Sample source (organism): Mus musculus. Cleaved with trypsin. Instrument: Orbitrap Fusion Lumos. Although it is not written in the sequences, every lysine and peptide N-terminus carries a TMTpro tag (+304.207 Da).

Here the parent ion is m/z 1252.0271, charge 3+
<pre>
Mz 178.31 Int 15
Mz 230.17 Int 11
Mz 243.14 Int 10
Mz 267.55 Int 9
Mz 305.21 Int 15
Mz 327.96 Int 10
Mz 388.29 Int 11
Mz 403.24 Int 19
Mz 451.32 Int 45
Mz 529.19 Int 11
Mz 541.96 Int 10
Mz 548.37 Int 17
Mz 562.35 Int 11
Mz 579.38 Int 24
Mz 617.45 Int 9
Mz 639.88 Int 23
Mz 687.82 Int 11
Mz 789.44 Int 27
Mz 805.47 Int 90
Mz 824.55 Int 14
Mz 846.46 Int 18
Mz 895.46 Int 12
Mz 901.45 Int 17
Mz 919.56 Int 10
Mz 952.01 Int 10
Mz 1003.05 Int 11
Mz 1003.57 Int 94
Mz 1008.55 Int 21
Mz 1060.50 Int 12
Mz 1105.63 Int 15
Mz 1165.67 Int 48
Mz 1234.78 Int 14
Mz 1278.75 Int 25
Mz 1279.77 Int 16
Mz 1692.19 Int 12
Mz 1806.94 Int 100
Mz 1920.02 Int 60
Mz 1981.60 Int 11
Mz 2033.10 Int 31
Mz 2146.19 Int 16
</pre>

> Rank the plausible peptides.
1) SKPEDLPSDNDILIVYELTPTPEQK	confident

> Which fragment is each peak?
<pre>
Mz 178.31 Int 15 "n/a"
Mz 230.17 Int 11 "n/a"
Mz 243.14 Int 10 "EL internal"
Mz 267.55 Int 9 "n/a"
Mz 305.21 Int 15 "whole tag"
Mz 327.96 Int 10 "n/a"
Mz 388.29 Int 11 "n/a"
Mz 403.24 Int 19 "y4(2+)"
Mz 451.32 Int 45 "y1"
Mz 529.19 Int 11 "PSDND internal"
Mz 541.96 Int 10 "n/a"
Mz 548.37 Int 17 "n/a"
Mz 562.35 Int 11 "y2-NH3"
Mz 579.38 Int 24 "y2"
Mz 617.45 Int 9 "n/a"
Mz 639.88 Int 23 "b6(2+)"
Mz 687.82 Int 11 "n/a"
Mz 789.44 Int 27 "b9(2+)"
Mz 805.47 Int 90 "y4"
Mz 824.55 Int 14 "b2"
Mz 846.46 Int 18 "b10(2+)"
Mz 895.46 Int 12 "b11-NH3(2+)"
Mz 901.45 Int 17 "n/a"
Mz 919.56 Int 10 "n/a"
Mz 952.01 Int 10 "b12-NH3(2+)"
Mz 1003.05 Int 11 "n/a"
Mz 1003.57 Int 94 "y6"
Mz 1008.55 Int 21 "b13-NH3(2+)"
Mz 1060.50 Int 12 "n/a"
Mz 1105.63 Int 15 "n/a"
Mz 1165.67 Int 48 "b5"
Mz 1234.78 Int 14 "n/a"
Mz 1278.75 Int 25 "b6"
Mz 1279.77 Int 16 "n/a"
Mz 1692.19 Int 12 "n/a"
Mz 1806.94 Int 100 "b11"
Mz 1920.02 Int 60 "b12"
Mz 1981.60 Int 11 "n/a"
Mz 2033.10 Int 31 "b13"
Mz 2146.19 Int 16 "b14"
</pre>

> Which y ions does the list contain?
y1, y2, y4 and y6.

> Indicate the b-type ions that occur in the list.
b2, b5, b6, b9, b10, b11, b12, b13 and b14.